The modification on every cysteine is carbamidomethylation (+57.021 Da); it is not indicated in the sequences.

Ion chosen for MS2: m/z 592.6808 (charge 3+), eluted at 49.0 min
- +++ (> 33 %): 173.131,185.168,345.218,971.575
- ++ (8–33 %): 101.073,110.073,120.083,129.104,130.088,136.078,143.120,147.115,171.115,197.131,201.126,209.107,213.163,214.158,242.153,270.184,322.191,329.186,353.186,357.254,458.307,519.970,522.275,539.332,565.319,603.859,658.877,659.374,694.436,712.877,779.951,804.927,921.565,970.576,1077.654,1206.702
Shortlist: {"SIQLQEGVNIHVLPTK": "99%"}
Mods: none
Chemical formula: C79H134N22O24
Share of listed intensity explained: 65%
Bond coverage: 9 of 15
Neutral mass: 1775.021 Da
Labelled peaks: imm. Q (101.073); imm. H (110.073); y1-H2O (129.104); y1-NH3 (130.088); y1 (147.115); a2 (173.131); internal-VL-CO (185.168); b2 (201.126); internal-VL (213.163); internal-IQ-CO (214.158); internal-IQ (242.153); y5-H2O++ (270.184); b3 (329.186); y3 (345.218); y4 (458.307); y10++ (539.332); y11++ (603.859); y12-H2O++ (658.877); y12-NH3++ (659.374); y6 (694.436); y14-NH3++ (779.951); y8 (921.565); y10 (1077.654); y11 (1206.702)

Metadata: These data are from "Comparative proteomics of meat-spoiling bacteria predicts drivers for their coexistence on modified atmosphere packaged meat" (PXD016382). Sample conditions: material: bacterial cells; medium: meat simulation medium; time: exponential growth phase. Enzyme used for proteolysis: trypsin. How were the spectra acquired? On Q Exactive HF-X, using HCD.